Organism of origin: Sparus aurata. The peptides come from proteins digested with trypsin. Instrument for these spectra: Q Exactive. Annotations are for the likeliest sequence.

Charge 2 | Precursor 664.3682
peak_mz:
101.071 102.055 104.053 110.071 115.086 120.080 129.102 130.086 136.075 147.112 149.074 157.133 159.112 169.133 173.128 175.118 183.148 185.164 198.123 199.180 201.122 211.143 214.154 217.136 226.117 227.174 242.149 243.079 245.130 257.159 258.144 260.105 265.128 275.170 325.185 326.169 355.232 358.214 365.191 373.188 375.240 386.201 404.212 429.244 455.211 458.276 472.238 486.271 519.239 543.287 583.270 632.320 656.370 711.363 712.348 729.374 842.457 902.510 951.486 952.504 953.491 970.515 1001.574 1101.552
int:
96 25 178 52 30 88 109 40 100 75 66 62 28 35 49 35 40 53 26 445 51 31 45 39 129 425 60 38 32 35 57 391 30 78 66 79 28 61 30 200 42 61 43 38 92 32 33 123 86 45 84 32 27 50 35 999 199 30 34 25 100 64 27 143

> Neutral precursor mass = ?
1326.722 Da, from (m/z − 1.00728) × 2.

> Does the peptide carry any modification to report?
No, none.

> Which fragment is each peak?
| m/z | ion |
|---|---|
| 101.071 | imm. Q |
| 102.055 | imm. E |
| 104.053 | imm. M |
| 129.102 | y(1)-H2O |
| 130.086 | y(1)-NH3 |
| 147.112 | y(1) |
| 183.148 | internal IP-CO |
| 199.180 | a(2) |
| 211.143 | internal IP |
| 214.154 | internal QI-CO |
| 217.136 | internal LM-CO |
| 227.174 | b(2) |
| 242.149 | internal QI |
| 245.130 | internal LM |
| 257.159 | y(2)-H2O |
| 258.144 | y(2)-NH3 |
| 260.105 | internal MQ |
| 275.170 | y(2) |
| 326.169 | internal PLD |
| 358.214 | b(3) |
| 365.191 | y(6)++ |
| 373.188 | internal LMQ |
| 386.201 | y(3)-H2O |
| 404.212 | y(3) |
| 455.211 | internal PLDE |
| 458.276 | a(4) |
| 486.271 | b(4) |
| 519.239 | y(4) |
| 583.270 | internal PLDEQ |
| 632.320 | y(5) |
| 711.363 | y(6)-H2O |
| 712.348 | y(6)-NH3 |
| 729.374 | y(6) |
| 842.457 | y(7) |
| 952.504 | y(8)-H2O |
| 953.491 | y(8)-NH3 |
| 970.515 | y(8) |
| 1101.552 | y(9) |

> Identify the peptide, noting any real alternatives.
ILMQIPLDEQK
Estimated confidence: near certain, 99%